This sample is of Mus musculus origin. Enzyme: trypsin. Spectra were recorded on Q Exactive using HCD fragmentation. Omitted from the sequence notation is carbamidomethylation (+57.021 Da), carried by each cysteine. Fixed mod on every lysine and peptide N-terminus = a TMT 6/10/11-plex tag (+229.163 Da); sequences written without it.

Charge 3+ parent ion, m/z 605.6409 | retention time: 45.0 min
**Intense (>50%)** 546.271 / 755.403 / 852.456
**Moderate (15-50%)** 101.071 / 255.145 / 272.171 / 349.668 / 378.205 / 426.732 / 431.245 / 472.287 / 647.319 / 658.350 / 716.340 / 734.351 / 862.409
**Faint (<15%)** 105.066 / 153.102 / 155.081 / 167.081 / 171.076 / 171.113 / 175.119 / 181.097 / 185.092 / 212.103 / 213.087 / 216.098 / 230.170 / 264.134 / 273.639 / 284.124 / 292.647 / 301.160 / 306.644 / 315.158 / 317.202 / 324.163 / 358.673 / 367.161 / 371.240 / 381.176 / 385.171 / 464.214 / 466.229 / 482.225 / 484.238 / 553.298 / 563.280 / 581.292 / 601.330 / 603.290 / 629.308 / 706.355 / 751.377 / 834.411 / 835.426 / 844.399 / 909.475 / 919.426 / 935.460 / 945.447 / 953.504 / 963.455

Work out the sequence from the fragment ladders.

With m/z 605.6409 and charge 3+, the precursor has a neutral mass of 1813.901 Da.

The y series goes from the C-terminus, and its starting value is water plus a proton (19.018):
y1 175.119: +156.101 = R
y2 272.171: +97.052 = P
y3 371.240: +99.069 = V
y4 472.287: +101.047 = T
y5 601.330: +129.043 = E
y6 658.350: +57.020 = G
y7 755.403: +97.053 = P
y8 852.456: +97.053 = P
y9 953.504: +101.048 = T
From the final y ion to the whole peptide (MH+): 861.40 = a stretch that the mass alone does not identify

b-ion ladder, read starting at the N-terminus, from a single proton (1.007):
b1 317.202: +316.195 = S with the terminal +229.16
b2 431.245: +114.043 = N
b3 546.271: +115.026 = D
b4 647.319: +101.048 = T
b5 734.351: +87.032 = S
b6 862.409: +128.058 = Q
b7 963.455: +101.046 = T

Peptide match SNDTSQTPPGETVPR; calc. mass 1813.901 Da.

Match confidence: 99%
Labelled peaks:
175.119: y1
272.171: y2
371.240: y3
472.287: y4
601.330: y5
658.350: y6
755.403: y7
378.205: y7²⁺
852.456: y8
426.732: y8²⁺
953.504: y9
317.202: b1
431.245: b2
546.271: b3
647.319: b4
734.351: b5
862.409: b6
963.455: b7
255.145: y2-NH3
835.426: y8-NH3
629.308: b4-H2O
716.340: b5-H2O
844.399: b6-H2O
945.447: b7-H2O
706.355: a5
834.411: a6
935.460: a7
155.081: int(PG)
216.098: int(SQ)
284.124: int(PGE)
381.176: int(PPGE)
385.171: int(PGET)
482.225: int(PPGET)
484.238: int(PGETV)
581.292: int(PPGETV)
101.071: immonium Q
230.170: tag ion